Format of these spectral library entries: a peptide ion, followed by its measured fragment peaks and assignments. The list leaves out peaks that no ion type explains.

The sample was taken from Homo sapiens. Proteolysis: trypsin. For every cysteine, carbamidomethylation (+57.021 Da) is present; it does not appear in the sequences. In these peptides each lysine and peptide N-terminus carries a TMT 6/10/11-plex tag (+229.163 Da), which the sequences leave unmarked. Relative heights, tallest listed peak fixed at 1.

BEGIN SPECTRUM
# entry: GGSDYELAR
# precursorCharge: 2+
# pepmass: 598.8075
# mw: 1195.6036
102.055  0.12 "immonium E"
112.087  0.10 "immonium R-17"
136.076  0.29 "immonium Y"
158.092  0.24 "y1-17"
175.119  0.93 "y1"
229.130  0.24 "y2-17"
230.170  0.68 "cleaved tag"
265.120  0.06 "internal-YE-28"
293.113  0.09 "internal-YE"
342.215  0.10 "y3-17"
359.240  0.29 "y3"
546.271  1.00 "b4"
651.349  0.77 "y5"
709.341  0.44 "b5"
810.380  0.23 "a6"
838.380  0.78 "b6"
951.467  0.13 "b7"
1022.489  0.12 "b8"
END SPECTRUM
Estimated confidence: 95%

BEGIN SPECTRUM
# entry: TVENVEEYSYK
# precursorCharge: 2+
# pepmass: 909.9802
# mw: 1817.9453
230.170  1.00 "cleaved tag"
331.218  0.61 "b1"
376.275  0.29 "y1"
430.284  0.14 "b2"
539.342  0.22 "y2"
559.325  0.21 "b3"
626.373  0.18 "y3"
673.372  0.29 "b4"
END SPECTRUM
Estimated confidence: 99%

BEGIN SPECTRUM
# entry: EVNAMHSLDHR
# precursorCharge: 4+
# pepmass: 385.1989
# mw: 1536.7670
104.053  0.05 "immonium M"
110.072  1.00 "immonium H"
158.093  0.09 "y1-17"
175.119  0.26 "y1"
225.098  0.04 "internal-HS"
230.170  0.33 "cleaved tag"
253.092  0.02 "internal-DH"
269.106  0.04 "internal-MH"
312.178  0.53 "y2"
314.163  0.02 "y5^2"
331.218  0.18 "a1"
359.213  0.40 "b1"
430.289  0.06 "a2"
440.272  0.03 "b2-18"
453.209  0.05 "internal-HSLD"
458.281  0.12 "b2"
572.324  0.07 "b3"
627.319  0.04 "y5"
643.363  0.02 "b4"
764.386  0.04 "y6"
END SPECTRUM
Estimated confidence: 99%

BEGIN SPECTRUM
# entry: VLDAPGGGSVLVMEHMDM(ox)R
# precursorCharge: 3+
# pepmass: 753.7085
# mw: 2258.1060
110.072  0.37 "immonium H"
175.119  0.27 "y1"
230.169  0.23 "cleaved tag"
258.156  0.63 "y2-64"
267.110  0.06 "internal-EH"
269.124  0.12 "internal-PGGG"
322.154  0.28 "y2"
329.238  0.11 "b1"
557.351  0.74 "b3"
628.389  1.00 "b4"
641.284  0.23 "y5-64"
770.327  0.09 "y6-64"
782.457  0.06 "b6"
896.504  0.12 "b8"
901.364  0.26 "y7-64"
965.526  0.26 "b9-18"
983.539  0.35 "b9"
1064.429  0.09 "y8"
1082.604  0.10 "b10"
1113.518  0.13 "y9-64"
END SPECTRUM
Estimated confidence: 95%

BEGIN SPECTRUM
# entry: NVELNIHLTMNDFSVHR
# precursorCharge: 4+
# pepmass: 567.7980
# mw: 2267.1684
110.071  1.00 "immonium H"
120.081  0.65 "immonium F"
175.119  0.36 "y1"
312.179  0.09 "y2"
443.284  0.09 "b2"
498.279  0.38 "y4"
572.322  0.08 "b3"
632.370  0.10 "b9^2"
799.445  0.29 "b5"
912.552  0.12 "b6"
END SPECTRUM
Estimated confidence: 98%

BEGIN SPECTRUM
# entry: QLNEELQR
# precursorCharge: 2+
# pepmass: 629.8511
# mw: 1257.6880
102.055  0.12 "immonium E"
112.087  0.11 "immonium R-17"
175.119  1.00 "y1"
230.171  0.94 "cleaved tag"
286.153  0.10 "y2-17"
303.178  0.11 "y2"
330.235  0.32 "a1"
358.227  0.56 "b1"
416.264  0.18 "y3"
471.312  0.08 "b2"
545.305  0.14 "y4"
585.355  0.42 "b3"
714.399  0.46 "b4"
788.385  0.13 "y6"
843.440  0.84 "b5"
901.480  0.27 "y7"
956.531  0.15 "b6"
END SPECTRUM
Estimated confidence: 99%